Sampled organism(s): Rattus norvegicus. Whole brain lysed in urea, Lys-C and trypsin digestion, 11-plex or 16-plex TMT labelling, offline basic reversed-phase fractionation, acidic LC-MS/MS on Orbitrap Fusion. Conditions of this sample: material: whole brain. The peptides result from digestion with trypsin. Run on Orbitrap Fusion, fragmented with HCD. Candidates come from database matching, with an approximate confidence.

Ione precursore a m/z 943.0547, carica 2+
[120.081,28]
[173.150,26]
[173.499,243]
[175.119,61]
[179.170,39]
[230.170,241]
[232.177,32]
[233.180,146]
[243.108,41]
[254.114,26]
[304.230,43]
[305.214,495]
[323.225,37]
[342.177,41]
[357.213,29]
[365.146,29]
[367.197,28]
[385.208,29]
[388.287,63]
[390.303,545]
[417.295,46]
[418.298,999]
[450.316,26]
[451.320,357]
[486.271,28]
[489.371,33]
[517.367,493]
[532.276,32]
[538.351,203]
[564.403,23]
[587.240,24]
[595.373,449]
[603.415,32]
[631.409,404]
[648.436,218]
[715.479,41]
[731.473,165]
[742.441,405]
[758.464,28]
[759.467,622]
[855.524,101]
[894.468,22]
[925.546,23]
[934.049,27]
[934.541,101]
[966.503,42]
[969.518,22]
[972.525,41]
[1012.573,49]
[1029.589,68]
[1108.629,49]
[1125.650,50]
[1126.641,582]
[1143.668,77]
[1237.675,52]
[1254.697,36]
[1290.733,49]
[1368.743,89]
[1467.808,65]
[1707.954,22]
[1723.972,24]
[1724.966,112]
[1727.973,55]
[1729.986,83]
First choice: [TMTpro]-IVNQPSSLFGSK[TMTpro]
Reliability: 0.99
Modifications: a TMTpro tag on the N-terminus and a TMTpro tag on K12
Formula: C73[13C]14H143N17[15N]4O24
Monoisotopic mass: 1884.0966 Da
Bonds covered: 10 of 11
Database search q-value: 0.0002
Stretches of unproven order: none
Labelled peaks: 120.081: immonium F | 243.108: internal NQ | 305.214: whole tag | 342.177: internal VNQ | 385.208: internal PSSL | 390.303: a1 | 418.298: b1 | 451.320: y1 | 489.371: a2 | 517.367: b2 | 532.276: internal PSSLF | 538.351: y2 | 595.373: y3 | 603.415: a3 | 631.409: b3 | 731.473: a4 | 742.441: y4 | 759.467: b4 | 855.524: y5 | 925.546: b6-H2O | 934.049: parent-H2O++ | 934.541: parent-NH3++ | 1012.573: b7-H2O | 1029.589: y7 | 1108.629: y8-H2O | 1125.650: b8-H2O | 1126.641: y8 | 1143.668: b8 | 1237.675: y9-NH3 | 1254.697: y9 | 1290.733: b9 | 1368.743: y10 | 1467.808: y11